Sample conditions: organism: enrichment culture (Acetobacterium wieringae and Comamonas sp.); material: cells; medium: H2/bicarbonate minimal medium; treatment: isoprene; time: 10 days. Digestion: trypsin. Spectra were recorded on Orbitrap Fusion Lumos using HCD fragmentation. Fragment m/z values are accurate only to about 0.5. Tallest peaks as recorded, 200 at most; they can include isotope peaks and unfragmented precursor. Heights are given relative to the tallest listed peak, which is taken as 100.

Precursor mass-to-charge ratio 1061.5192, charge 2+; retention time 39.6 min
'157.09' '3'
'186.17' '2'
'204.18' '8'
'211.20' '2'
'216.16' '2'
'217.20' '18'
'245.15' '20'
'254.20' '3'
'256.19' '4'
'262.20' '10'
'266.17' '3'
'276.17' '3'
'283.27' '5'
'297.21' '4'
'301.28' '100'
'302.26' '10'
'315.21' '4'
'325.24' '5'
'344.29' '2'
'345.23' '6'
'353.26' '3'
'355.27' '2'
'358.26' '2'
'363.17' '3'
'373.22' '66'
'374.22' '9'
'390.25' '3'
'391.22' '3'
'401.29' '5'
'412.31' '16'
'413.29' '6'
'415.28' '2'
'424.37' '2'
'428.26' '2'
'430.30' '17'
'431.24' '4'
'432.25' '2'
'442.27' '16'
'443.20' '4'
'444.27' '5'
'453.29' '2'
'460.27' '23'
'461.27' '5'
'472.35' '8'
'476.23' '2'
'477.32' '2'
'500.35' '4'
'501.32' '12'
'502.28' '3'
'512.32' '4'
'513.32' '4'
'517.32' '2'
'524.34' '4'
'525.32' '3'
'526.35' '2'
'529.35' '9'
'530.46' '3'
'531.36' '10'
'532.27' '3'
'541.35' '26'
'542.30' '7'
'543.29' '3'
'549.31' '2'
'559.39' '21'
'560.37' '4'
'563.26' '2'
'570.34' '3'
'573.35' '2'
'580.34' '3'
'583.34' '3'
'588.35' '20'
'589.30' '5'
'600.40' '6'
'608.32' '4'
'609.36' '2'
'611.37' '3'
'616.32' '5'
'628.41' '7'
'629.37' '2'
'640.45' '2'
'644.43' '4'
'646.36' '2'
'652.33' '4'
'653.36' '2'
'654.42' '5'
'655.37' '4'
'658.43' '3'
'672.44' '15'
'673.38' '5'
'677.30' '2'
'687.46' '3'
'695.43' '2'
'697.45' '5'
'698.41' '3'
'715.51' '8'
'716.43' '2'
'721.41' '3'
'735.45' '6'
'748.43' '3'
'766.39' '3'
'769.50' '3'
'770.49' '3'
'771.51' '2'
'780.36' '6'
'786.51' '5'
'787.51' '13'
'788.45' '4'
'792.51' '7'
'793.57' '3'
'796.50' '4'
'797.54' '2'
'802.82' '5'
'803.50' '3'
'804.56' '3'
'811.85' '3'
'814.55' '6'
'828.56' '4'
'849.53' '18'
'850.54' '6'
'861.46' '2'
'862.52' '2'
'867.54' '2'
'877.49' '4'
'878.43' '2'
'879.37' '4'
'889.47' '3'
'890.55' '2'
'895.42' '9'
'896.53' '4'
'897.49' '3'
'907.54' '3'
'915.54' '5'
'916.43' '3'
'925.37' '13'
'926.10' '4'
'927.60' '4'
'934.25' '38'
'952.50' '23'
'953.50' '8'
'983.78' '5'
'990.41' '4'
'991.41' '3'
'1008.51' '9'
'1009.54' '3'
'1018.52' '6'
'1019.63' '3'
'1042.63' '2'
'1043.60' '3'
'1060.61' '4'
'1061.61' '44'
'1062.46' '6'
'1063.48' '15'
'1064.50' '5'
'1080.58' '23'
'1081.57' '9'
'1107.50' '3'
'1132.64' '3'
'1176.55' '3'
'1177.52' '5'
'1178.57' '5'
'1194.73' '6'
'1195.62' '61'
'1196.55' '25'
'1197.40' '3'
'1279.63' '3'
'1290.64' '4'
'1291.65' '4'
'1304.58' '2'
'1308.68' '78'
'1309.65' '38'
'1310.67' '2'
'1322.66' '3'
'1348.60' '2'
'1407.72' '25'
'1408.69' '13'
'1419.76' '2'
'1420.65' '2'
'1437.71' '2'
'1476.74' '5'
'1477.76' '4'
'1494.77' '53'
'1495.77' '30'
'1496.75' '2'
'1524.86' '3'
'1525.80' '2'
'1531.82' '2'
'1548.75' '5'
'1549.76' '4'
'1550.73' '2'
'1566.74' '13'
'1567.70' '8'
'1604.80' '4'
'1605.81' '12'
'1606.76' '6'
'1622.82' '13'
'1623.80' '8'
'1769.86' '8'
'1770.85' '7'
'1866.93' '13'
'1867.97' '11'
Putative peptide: VGVPFQSVIDQCGGFSAEPGK
Posterior probability: 0.99
Close rivals: nothing close
Modified residues: none
Theoretical neutral mass: 2121.0201 Da
Error: +1.8 ppm
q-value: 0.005
Precursor neutral mass: 2121.024 Da
Annotation: [(157.09, "b2"), (186.17, "y2-H2O"), (204.18, "y2"), (256.19, "b3"), (283.27, "y3-H2O"), (301.28, "y3"), (353.26, "b4"), (412.31, "y4-H2O"), (430.30, "y4"), (431.24, "y4 isotope"), (472.35, "a5"), (500.35, "b5"), (501.32, "y5"), (502.28, "y5 isotope"), (570.34, "y6-H2O"), (588.35, "y6"), (589.30, "y6 isotope"), (600.40, "a6"), (611.37, "b6-NH3"), (628.41, "b6"), (629.37, "b6 isotope"), (687.46, "a7"), (697.45, "b7-H2O"), (715.51, "b7"), (716.43, "b7 isotope"), (735.45, "y7"), (786.51, "a8"), (792.51, "y8"), (793.57, "y8 isotope"), (796.50, "b8-H2O"), (814.55, "b8"), (849.53, "y9"), (850.54, "y9 isotope"), (927.60, "b9"), (934.25, "y18^2"), (952.50, "y10"), (953.50, "y10 isotope"), (1042.63, "b10"), (1080.58, "y11"), (1081.57, "y11 isotope"), (1195.62, "y12"), (1196.55, "y12 isotope"), (1290.64, "y13-H2O"), (1308.68, "y13"), (1309.65, "y13 isotope"), (1407.72, "y14"), (1408.69, "y14 isotope"), (1476.74, "y15-H2O"), (1494.77, "y15"), (1495.77, "y15 isotope"), (1605.81, "y16-NH3"), (1606.76, "y16-NH3 isotope"), (1622.82, "y16"), (1623.80, "y16 isotope"), (1769.86, "y17"), (1770.85, "y17 isotope"), (1866.93, "y18"), (1867.97, "y18 isotope")]